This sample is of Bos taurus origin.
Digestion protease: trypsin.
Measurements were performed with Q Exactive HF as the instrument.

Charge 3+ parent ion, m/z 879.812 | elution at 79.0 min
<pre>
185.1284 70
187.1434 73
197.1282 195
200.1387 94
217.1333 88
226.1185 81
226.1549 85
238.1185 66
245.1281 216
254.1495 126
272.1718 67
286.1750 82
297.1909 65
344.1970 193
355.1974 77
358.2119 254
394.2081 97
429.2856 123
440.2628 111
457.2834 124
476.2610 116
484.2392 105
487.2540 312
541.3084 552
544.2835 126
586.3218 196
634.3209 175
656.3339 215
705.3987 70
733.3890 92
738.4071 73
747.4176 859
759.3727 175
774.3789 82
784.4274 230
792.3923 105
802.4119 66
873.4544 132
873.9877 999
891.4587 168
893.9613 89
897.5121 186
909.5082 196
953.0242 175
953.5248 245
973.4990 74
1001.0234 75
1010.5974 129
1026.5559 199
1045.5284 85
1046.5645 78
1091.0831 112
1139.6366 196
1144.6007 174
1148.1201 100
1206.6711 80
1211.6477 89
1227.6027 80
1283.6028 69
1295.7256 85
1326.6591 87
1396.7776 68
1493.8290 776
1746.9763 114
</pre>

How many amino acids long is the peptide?
Its length is 25 residues.

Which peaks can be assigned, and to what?
272.17 y2 +PR
440.26 y4 +PA
541.31 y5 +T
656.33 y6 +D
784.43 y7 +K
897.51 y8 +L
1010.60 y9 +L
1139.64 y10 +E
1295.73 y12 +GV
1396.78 y13 +T
1493.83 y14 +P
747.42 y14^2
1746.98 y17 +PGV
873.99 y17^2
909.51 y18^2 +A
953.02 y19^2 +S
1026.56 y20^2 +F
1091.08 y21^2 +E
197.13 b2 +VP
344.20 b3 +F
457.28 b4 +L
586.32 b5 +E
733.39 b6 +F
891.46 b8 +SA
1045.53 b10 +PG
1144.60 b11 +V
1148.12 b22^2
738.41 y14-H2O^2
802.41 b7-H2O
873.45 b8-H2O
429.29 a4
705.40 a6
217.13 internal-PF-CO
226.12 internal-APG
245.13 internal-PF
254.15 internal-PGV
355.20 internal-GVPT
358.21 internal-PFL
484.24 internal-PTGVE
487.25 internal-PFLE
634.32 internal-PFLEF
953.52 y19^2 13C

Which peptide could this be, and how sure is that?
VPFLEFSAPGVPTGVELLKDTPAPR (confident, 98%)

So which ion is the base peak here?
The ion y17^2 accounts for m/z 873.9877: the last 17 residues (PGVPTGVELLKDTPAPR), charge 2+.